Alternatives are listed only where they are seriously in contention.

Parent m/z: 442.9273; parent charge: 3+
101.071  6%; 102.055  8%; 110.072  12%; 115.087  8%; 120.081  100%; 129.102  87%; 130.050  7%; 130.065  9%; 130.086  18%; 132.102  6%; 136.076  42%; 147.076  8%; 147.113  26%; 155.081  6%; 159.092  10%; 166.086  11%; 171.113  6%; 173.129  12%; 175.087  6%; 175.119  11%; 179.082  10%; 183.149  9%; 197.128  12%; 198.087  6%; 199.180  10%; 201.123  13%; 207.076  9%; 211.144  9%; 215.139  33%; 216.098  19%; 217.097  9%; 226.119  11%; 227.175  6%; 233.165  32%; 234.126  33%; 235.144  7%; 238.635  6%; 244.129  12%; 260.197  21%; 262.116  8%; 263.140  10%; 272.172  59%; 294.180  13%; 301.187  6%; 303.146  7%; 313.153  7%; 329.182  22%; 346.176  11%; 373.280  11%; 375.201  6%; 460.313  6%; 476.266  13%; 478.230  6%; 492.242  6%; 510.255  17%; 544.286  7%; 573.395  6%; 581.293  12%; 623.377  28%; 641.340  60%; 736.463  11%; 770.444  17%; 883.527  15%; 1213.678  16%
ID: LSDKFYSILIK [0.99]
PTMs: none | Chemical formula: C64H103N13O17 | Backbone bonds with an ion: 8 of 10 | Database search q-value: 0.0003 | Protein match: EF-hand domain-containing protein (NEMVEDRAFT_v1g236562, A7RRG9) | Protein positions: 115-125 | Observed mass: 1325.760 Da
Marked peaks: 120.081 -> Imm-F; 129.102 -> y1-H2O; 130.086 -> y1-NH3; 136.076 -> Imm-Y; 147.113 -> y1; 173.129 -> a2; 201.123 -> b2; 260.197 -> y2; 373.280 -> y3; 478.230 -> int SDKF; 573.395 -> y5; 736.463 -> y6; 883.527 -> y7; 1213.678 -> y10

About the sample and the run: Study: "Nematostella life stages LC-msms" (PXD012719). Sample species: Nematostella vectensis. Proteolysis: trypsin. The mass spectrometer was Q Exactive. The peak lists were processed by MaxQuant, which moves fragments of known charge to their 1+ m/z.